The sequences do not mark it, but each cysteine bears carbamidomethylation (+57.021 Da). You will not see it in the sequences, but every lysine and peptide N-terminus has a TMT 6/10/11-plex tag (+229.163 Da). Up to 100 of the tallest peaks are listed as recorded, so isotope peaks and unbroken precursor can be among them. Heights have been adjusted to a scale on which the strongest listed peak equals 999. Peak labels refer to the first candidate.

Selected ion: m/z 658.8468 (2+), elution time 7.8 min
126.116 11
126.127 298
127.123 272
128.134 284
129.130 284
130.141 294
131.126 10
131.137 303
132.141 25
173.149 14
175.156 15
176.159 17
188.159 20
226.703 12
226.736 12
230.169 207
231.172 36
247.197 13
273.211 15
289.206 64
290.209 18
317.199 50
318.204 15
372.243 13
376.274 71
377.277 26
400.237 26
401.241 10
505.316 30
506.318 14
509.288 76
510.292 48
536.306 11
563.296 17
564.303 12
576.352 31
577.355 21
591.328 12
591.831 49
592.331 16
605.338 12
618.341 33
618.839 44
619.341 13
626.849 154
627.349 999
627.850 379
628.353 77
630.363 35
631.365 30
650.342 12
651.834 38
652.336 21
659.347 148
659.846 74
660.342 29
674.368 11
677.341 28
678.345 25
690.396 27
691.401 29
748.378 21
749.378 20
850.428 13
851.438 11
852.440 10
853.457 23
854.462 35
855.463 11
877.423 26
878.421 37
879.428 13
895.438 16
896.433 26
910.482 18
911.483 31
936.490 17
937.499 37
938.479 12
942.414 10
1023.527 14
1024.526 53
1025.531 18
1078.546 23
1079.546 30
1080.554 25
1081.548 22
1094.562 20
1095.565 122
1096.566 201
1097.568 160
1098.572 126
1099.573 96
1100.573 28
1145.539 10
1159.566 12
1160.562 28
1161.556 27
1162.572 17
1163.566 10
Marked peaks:
- tag reporter, 126.116
- tag reporter, 126.127
- tag reporter, 127.123
- tag reporter, 128.134
- tag reporter, 129.130
- tag reporter, 130.141
- tag reporter, 131.137
- tag reporter M+1, 132.141
- cleaved tag, 230.169
- cleaved tag M+1, 231.172
- a(1), 289.206
- a(1) M+1, 290.209
- b(1), 317.199
- b(1) M+1, 318.204
- y(1), 376.274
- y(1) M+1, 377.277
- b(2)-CH4SO, 400.237
- b(2)-CH4SO M+1, 401.241
- y(2), 505.316
- y(2) M+1, 506.318
- b(3)-CH4SO, 563.296
- b(3)-CH4SO M+1, 564.303
- y(3), 576.352
- y(3) M+1, 577.355
- precursor-CH4SO²⁺, 626.849
- b(4)-CH4SO, 677.341
- b(4)-CH4SO M+1, 678.345
- y(4), 690.396
- b(5)-CH4SO, 748.378
- b(5)-CH4SO M+1, 749.378
- y(5), 853.457
- b(6)-CH4SO, 877.423
- y(6)-CH4SO, 936.490
Putative peptide: SM(ox)YNAEK
Conf.: 0.90
Error: -4.4 ppm | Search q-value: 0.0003 | Neutral mass: 1315.679 Da

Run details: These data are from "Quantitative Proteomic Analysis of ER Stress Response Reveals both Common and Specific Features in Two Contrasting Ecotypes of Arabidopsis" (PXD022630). The sample material stems from Arabidopsis thaliana. Experimental condition: material: whole seedlings. Proteins were subjected to digestion with trypsin. Note that the data were acquired on Q Exactive with HCD fragmentation.